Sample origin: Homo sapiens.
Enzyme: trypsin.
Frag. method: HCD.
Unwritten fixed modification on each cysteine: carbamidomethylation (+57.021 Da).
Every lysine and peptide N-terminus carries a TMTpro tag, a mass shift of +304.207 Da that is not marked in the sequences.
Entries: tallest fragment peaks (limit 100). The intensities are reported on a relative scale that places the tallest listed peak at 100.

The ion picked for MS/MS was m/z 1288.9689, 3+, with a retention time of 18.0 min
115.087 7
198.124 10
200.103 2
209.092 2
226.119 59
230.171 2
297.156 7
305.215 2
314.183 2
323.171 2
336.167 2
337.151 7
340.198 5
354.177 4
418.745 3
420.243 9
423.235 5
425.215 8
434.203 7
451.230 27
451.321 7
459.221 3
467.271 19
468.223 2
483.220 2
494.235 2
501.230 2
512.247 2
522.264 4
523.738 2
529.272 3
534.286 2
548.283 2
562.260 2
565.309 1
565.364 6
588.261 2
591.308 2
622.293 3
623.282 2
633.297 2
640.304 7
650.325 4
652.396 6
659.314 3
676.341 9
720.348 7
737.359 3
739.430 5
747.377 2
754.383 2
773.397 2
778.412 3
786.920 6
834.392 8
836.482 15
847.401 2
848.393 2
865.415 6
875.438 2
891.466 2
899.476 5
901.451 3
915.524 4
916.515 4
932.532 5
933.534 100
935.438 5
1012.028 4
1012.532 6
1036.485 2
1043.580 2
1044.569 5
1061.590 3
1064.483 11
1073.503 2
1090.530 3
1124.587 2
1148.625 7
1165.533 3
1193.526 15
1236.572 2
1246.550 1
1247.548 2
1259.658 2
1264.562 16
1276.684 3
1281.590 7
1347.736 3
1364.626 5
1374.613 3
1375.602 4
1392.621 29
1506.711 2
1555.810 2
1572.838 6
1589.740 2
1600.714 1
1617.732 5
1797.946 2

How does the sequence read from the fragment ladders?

Taking the precursor at m/z 1288.9689 with its charge of 3+, we get a neutral mass of 3863.885 Da.

y series, C-terminal end first, starting from the mass of water plus a proton (19.018):
y1 451.321: +432.303 = K(+304.21)
y2 565.364: +114.043 = N
y3 652.396: +87.032 = S
y4 739.430: +87.034 = S
y5 836.482: +97.052 = P
y6 933.534: +97.052 = P
y7 1061.590: +128.056 = Q
y8 1148.625: +87.035 = S
y9 1276.684: +128.059 = Q
y? 1572.838: +296.154 = a stretch of undetermined residues
y? 1797.946: +225.108 = maybe P + Q; order not shown
How far from the last y ion to MH+? 2066.95 = a stretch of undetermined residues

The b ions, taken from the N-terminus, build up from a proton (1.007):
b1 420.243: +419.236 = D with the terminal +304.21
b? 534.286: +114.043 = a mass that would fit N, or G + G
b? 591.308: +57.022 = G
b? 720.348: +129.040 = E
b? 834.392: +114.044 = N
b? 935.438: +101.046 = T
b? 1064.483: +129.045 = E
b? 1193.526: +129.043 = E
b? 1264.562: +71.036 = A
b? 1392.621: +128.059 = Q
b? 1617.732: +225.111 = maybe P + Q; order not shown

Between the cleavages of b 1617.732 and y 1797.946, by the precursor mass: 450.22 = a stretch of undetermined residues

The steps fix D[114.043 Da]GENTEEAQ[225.111 Da][450.22 Da][225.108 Da][296.154 Da]QSQPPSSNK, where a mass stands for residues that they leave open.

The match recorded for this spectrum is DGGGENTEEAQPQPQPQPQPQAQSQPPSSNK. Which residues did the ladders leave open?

Gap 114.043 -> GG (114.043)
Gap 225.111 -> PQ (225.111)
Gap 450.22 -> PQPQ (450.223)
Gap 225.108 -> PQ (225.111)
Gap 296.154 -> PQA (296.148)
Total: 3863.881 Da calculated, 3863.885 Da from the precursor.

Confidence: confident
Annotated peaks: 198.124 is int. QP-CO; 200.103 is int. AQ; 226.119 is int. QP; 297.156 is int. AQP; 305.215 is whole tag; 323.171 is int. PQP; 354.177 is int. QPQ; 418.745 is y5++; 420.243 is b1; 425.215 is int. AQPQ; 451.230 is int. QPQP; 451.321 is y1; 467.271 is y6++; 483.220 is int. PPSSN; 512.247 is int. PQAQS; 534.286 is b3; 548.283 is int. PQPQP; 565.364 is y2; 591.308 is b4; 640.304 is int. PQAQSQ; 650.325 is int. PQPQAQ; 652.396 is y3; 676.341 is int. PQPQPQ; 720.348 is b5; 739.430 is y4; 778.412 is y12-NH3++; 786.920 is y12++; 834.392 is b6; 836.482 is y5; 899.476 is y14++; 915.524 is y6-H2O; 916.515 is y6-NH3; 933.534 is y6; 935.438 is b7; 1012.028 is y16++; 1012.532 is y16++ 13C; 1036.485 is a8; 1043.580 is y7-H2O; 1044.569 is y7-NH3; 1061.590 is y7; 1064.483 is b8; 1124.587 is y18++; 1148.625 is y8; 1165.533 is a9; 1193.526 is b9; 1236.572 is a10; 1246.550 is b10-H2O; 1247.548 is b10-NH3; 1259.658 is y9-NH3; 1264.562 is b10; 1276.684 is y9; 1364.626 is a11; 1374.613 is b11-H2O; 1375.602 is b11-NH3; 1392.621 is b11; 1555.810 is y12-NH3; 1572.838 is y12; 1589.740 is a13; 1600.714 is b13-NH3; 1617.732 is b13; 1797.946 is y14